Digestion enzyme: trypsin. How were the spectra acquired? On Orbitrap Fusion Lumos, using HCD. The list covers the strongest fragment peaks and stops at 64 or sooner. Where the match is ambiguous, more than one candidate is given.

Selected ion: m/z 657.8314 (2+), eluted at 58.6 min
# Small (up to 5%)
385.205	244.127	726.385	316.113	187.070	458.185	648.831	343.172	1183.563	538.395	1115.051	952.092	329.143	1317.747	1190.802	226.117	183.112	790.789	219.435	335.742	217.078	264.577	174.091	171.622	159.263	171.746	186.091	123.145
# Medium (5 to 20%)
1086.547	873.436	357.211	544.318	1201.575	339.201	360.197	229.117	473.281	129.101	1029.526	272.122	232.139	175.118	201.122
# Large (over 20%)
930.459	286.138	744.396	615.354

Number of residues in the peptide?
Residues: 13.

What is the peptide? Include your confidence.
IDGVGEEAAIQGR
Confidence in the match: very high

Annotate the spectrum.
y9 930.459, b3 286.138, y7 744.396, y6 615.354, y11 1086.547, y8 873.436, a4 357.211, y5 544.318, y12 1201.575, y3 360.197, b2 229.117, y4 473.281, y10 1029.526, int DGV 272.122, y2 232.139, y1 175.118, a2 201.122, b4 385.205, y7-H2O 726.385, int GEE 316.113, int GE 187.070, p-H2O^2 648.831, y3-NH3 343.172, y12-H2O 1183.563, int DGVG 329.143

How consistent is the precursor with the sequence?
The m/z should be 657.8360 in theory, so the error is -7.1 ppm.

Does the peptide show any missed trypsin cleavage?
None present.

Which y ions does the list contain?
y1, y2, y3, y4, y5, y6, y7, y8, y9, y10, y11 and y12.